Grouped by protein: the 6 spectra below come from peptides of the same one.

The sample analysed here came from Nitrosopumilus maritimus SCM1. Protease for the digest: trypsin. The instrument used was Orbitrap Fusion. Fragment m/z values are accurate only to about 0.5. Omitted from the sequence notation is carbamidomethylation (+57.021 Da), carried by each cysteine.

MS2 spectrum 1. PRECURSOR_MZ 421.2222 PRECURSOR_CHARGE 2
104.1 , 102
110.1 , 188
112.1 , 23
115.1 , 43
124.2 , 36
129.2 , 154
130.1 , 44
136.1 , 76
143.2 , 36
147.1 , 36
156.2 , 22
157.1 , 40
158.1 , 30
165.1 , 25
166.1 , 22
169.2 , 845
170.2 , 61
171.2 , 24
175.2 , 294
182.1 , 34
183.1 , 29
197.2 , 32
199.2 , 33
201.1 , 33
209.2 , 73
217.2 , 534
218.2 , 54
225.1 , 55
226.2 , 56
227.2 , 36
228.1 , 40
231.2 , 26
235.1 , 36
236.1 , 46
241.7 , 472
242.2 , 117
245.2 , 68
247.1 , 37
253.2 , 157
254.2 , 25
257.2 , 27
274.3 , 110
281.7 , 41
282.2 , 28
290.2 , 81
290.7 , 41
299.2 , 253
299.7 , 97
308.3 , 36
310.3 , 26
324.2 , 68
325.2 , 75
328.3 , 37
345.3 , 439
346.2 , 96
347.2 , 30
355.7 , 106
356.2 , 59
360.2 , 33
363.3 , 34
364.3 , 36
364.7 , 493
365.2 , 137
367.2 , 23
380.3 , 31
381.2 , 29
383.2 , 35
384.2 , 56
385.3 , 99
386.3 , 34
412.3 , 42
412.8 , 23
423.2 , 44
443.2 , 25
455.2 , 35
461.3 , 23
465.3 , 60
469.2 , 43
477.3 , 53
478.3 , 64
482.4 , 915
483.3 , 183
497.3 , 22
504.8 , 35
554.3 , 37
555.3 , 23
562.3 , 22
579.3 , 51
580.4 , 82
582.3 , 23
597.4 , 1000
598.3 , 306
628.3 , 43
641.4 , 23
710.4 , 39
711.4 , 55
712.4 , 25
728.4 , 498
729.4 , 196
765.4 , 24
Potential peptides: {"LMDHAVR": "almost certain, 99%"}
Peak labels: 104.1 Imm-M | 110.1 Imm-H | 175.2 y1 | 217.2 a2 | 241.7 y4^2 | 245.2 b2 | 274.3 y2 | 290.2 y5-H2O^2 | 299.2 y5^2 | 328.3 y3-NH3 | 345.3 y3 | 360.2 b3 | 364.7 y6^2 | 465.3 y4-NH3 | 482.4 y4 | 483.3 y4 isotope | 497.3 b4 | 579.3 y5-H2O | 580.4 y5-NH3 | 597.4 y5 | 598.3 y5 isotope | 710.4 y6-H2O | 711.4 y6-NH3 | 712.4 y6-NH3 isotope | 728.4 y6 | 729.4 y6 isotope

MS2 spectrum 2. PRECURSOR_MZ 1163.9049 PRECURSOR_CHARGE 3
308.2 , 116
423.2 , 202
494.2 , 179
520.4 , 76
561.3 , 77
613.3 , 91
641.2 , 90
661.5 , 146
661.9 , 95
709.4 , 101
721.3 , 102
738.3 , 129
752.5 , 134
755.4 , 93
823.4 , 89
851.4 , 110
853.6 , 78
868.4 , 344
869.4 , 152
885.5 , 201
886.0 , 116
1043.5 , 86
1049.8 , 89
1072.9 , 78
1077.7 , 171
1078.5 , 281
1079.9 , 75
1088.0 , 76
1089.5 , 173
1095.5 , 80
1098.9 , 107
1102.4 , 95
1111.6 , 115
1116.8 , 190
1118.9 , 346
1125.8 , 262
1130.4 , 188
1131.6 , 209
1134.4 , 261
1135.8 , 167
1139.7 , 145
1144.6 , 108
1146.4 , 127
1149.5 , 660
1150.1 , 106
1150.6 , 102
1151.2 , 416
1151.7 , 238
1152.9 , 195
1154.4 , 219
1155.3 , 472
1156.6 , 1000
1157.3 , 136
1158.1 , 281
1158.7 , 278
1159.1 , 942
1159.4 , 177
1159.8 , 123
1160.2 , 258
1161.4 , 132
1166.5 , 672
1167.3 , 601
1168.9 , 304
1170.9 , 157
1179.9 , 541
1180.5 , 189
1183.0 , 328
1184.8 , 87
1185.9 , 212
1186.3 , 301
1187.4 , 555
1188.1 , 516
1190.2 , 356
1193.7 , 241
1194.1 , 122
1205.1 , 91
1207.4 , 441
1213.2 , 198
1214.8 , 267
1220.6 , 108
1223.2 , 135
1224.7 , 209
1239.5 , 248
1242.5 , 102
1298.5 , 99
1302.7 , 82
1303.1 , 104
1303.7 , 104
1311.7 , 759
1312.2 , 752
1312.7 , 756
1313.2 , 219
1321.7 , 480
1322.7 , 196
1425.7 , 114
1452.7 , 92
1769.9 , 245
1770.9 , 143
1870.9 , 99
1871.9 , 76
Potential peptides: {"FCDAFNIPIITLVDTPGYMPGSNQEHNGIIR": "almost certain, 99%"}
Peak labels: 308.2 b2 | 423.2 b3 | 494.2 b4 | 613.3 a5 or y11^2 | 641.2 b5 | 661.5 y12^2 | 709.4 y6 | 738.3 b6-NH3 | 755.4 b6 | 851.4 b7-NH3 | 868.4 b7 | 869.4 b7 isotope | 885.5 y16^2 | 1043.5 y19^2 | 1078.5 b9 | 1150.1 y21^2 | 1158.1 prec-H2O^3 | 1224.7 y11 | 1311.7 y24^2 | 1321.7 y12 | 1322.7 y12 isotope | 1425.7 y26^2 | 1452.7 y13 | 1769.9 y16 | 1770.9 y16 isotope | 1870.9 y17 | 1871.9 y17 isotope

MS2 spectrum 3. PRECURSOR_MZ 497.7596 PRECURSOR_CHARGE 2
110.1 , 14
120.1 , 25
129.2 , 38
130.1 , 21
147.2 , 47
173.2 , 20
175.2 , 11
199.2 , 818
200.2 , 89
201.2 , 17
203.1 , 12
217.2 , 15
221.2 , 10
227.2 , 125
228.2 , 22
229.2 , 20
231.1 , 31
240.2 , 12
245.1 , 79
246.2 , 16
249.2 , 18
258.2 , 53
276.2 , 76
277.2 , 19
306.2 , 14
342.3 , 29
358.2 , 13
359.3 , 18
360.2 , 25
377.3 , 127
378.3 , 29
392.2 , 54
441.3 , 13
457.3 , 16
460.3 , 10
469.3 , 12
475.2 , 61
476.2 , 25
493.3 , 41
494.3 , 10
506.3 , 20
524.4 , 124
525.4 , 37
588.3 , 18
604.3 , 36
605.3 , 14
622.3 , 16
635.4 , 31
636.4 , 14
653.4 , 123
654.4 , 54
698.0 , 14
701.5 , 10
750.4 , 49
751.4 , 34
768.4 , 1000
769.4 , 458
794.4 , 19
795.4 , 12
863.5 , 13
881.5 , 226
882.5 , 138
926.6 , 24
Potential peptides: {"LIDEFTEK": "almost certain, 99%"}
Peak labels: 120.1 Imm-F | 129.2 y1-H2O | 147.2 y1 | 199.2 a2 | 227.2 b2 | 258.2 y2-H2O | 276.2 y2 | 342.3 b3 | 360.2 y3-NH3 | 377.3 y3 | 378.3 y3 isotope | 524.4 y4 | 525.4 y4 isotope | 635.4 y5-H2O | 653.4 y5 | 654.4 y5 isotope | 750.4 y6-H2O | 768.4 y6 | 769.4 y6 isotope | 881.5 y7 | 882.5 y7 isotope

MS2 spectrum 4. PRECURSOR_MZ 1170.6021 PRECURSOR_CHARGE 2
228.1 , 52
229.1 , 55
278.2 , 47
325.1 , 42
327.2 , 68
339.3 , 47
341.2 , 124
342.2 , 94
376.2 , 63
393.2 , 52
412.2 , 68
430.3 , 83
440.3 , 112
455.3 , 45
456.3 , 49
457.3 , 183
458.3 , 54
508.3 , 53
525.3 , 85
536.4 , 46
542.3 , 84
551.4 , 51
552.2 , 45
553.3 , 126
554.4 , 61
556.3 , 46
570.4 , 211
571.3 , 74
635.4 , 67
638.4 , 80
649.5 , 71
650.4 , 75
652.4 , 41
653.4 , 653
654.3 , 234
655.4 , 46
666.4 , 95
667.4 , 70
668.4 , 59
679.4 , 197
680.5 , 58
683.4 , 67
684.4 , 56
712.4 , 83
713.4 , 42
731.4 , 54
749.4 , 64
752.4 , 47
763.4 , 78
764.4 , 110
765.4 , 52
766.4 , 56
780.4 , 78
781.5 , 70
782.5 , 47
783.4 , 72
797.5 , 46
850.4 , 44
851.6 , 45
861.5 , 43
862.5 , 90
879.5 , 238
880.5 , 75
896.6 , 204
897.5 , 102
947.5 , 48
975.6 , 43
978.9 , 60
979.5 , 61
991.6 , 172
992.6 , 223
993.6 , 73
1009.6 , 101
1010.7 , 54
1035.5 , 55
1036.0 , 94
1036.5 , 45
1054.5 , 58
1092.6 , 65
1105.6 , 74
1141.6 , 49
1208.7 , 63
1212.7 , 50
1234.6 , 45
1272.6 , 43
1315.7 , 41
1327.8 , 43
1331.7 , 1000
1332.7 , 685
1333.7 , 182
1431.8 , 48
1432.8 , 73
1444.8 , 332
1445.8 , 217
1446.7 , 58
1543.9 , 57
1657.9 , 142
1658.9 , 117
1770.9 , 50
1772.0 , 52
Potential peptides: {"LDNNLINVIPENPLQPYDMK": "almost certain, 99%"}
Peak labels: 229.1 b2 | 278.2 y2 | 376.2 y3-NH3 | 393.2 y3 | 440.3 b4-NH3 | 457.3 b4 | 458.3 b4 isotope | 542.3 a5 | 553.3 b5-NH3 | 554.4 b5-NH3 isotope | 556.3 y4 | 570.4 b5 | 571.3 b5 isotope | 635.4 y5-H2O | 653.4 y5 | 654.3 y5 isotope | 666.4 b6-NH3 | 683.4 b6 | 763.4 y6-H2O | 764.4 y6-NH3 | 765.4 y6-NH3 isotope | 780.4 b7-NH3 | 781.5 y6 | 797.5 b7 | 879.5 b8-NH3 | 880.5 b8-NH3 isotope | 896.6 b8 | 897.5 b8 isotope | 991.6 y8 | 992.6 b9-NH3 | 993.6 b9-NH3 isotope | 1009.6 b9 | 1010.7 b9 isotope | 1105.6 y9 | 1234.6 y10 | 1331.7 y11 | 1332.7 y11 isotope | 1444.8 y12 | 1445.8 y12 isotope | 1543.9 y13 | 1657.9 y14 | 1658.9 y14 isotope | 1770.9 y15 | 1772.0 y15 isotope

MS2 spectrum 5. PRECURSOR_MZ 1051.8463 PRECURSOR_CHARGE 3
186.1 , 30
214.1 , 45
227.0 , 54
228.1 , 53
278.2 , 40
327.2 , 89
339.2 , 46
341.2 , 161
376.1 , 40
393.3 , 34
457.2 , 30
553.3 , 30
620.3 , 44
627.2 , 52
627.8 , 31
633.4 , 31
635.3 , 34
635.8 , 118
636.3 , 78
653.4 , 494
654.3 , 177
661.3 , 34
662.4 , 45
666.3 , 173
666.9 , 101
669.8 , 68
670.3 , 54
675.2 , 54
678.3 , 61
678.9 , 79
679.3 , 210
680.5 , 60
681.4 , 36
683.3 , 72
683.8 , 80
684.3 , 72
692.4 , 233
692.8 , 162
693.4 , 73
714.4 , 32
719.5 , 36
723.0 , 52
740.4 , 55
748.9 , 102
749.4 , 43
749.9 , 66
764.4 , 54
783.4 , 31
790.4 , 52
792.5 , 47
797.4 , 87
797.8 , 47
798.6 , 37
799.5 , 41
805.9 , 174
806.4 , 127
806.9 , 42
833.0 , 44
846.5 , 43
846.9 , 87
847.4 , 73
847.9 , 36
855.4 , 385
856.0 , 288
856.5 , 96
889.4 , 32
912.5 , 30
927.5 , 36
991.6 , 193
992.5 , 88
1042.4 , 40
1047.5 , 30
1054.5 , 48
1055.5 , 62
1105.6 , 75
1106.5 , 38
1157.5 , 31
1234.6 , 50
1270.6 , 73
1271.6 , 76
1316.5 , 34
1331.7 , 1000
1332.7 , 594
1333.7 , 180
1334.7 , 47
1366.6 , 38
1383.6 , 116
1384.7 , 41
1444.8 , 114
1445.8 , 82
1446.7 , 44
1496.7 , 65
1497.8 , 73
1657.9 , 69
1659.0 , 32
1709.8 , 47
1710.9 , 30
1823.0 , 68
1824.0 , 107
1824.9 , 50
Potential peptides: {"TDDDPNRLDNNLINVIPENPLQPYDMK": "almost certain, 99%"}
Peak labels: 278.2 y2 | 327.2 y5^2 | 393.3 y3 | 553.3 y9^2 | 635.8 b11^2 | 653.4 y5 | 654.3 y5 isotope | 666.3 y11^2 | 692.4 b12^2 | 723.0 y12^2 | 748.9 b13^2 | 764.4 y6-NH3 | 805.9 b14^2 | 846.9 b15-NH3^2 or b15-H2O^2 | 855.4 b15^2 | 927.5 b8 | 991.6 y8 | 992.5 y8 isotope | 1042.4 b9 | 1105.6 y9 | 1106.5 y9 isotope | 1234.6 y10 | 1270.6 b11 | 1331.7 y11 | 1332.7 y11 isotope | 1366.6 b12-NH3 | 1383.6 b12 | 1384.7 b12 isotope | 1444.8 y12 | 1445.8 y12 isotope | 1496.7 b13 | 1497.8 b13 isotope | 1657.9 y14 | 1659.0 y14 isotope | 1709.8 b15 | 1710.9 b15 isotope | 1823.0 b16

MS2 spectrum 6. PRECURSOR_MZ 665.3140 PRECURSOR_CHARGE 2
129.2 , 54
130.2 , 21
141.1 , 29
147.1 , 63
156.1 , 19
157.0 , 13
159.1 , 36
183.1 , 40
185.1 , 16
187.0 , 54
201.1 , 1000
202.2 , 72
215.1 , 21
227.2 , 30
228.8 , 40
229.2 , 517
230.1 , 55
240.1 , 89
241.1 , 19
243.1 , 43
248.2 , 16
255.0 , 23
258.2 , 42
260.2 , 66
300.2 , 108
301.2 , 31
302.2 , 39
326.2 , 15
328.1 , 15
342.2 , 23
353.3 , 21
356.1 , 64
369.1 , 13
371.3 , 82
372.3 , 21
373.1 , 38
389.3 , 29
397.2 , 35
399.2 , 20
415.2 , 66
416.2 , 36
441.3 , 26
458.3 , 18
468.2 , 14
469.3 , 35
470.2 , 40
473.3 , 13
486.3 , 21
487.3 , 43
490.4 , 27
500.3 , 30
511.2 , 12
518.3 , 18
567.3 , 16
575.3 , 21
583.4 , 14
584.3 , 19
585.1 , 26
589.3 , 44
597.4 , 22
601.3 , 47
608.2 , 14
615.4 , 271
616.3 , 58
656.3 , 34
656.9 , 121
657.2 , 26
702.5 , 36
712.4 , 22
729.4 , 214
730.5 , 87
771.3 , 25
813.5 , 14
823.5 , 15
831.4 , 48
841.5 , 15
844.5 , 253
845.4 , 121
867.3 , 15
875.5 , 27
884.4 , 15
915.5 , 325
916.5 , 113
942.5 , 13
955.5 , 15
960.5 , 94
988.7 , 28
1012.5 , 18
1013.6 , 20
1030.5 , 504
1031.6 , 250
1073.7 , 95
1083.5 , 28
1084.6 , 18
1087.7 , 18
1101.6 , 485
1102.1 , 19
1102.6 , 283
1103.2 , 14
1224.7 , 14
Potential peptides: {"DLADADNPEELK": "almost certain, 99%"}
Peak labels: 129.2 y1-H2O | 147.1 y1 | 201.1 a2 | 229.2 b2 | 243.1 y2-NH3 | 260.2 y2 | 300.2 b3 | 371.3 y3-H2O | 389.3 y3 | 397.2 b4-H2O | 415.2 b4 | 486.3 b5 | 500.3 y4-H2O | 518.3 y4 | 597.4 y5-H2O | 601.3 b6 | 615.4 y5 | 616.3 y5 isotope | 656.3 prec-H2O^2 | 712.4 y6-NH3 | 729.4 y6 | 730.5 y6 isotope | 844.5 y7 | 845.4 y7 isotope | 915.5 y8 | 916.5 y8 isotope | 1030.5 y9 | 1031.6 y9 isotope | 1083.5 y10-H2O | 1101.6 y10

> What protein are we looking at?
Carboxyl transferase (Nmar_0272, A9A340).

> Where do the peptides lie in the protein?
LMDHAVR (112-118), TDDDPNRLDNNLINVIPENPLQPYDMK (259-285), LDNNLINVIPENPLQPYDMK (266-285), FCDAFNIPIITLVDTPGYMPGSNQEHNGIIR (348-378), DLADADNPEELK (444-455), LIDEFTEK (458-465).

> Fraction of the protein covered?
17% coverage, from 85 of 515 residues.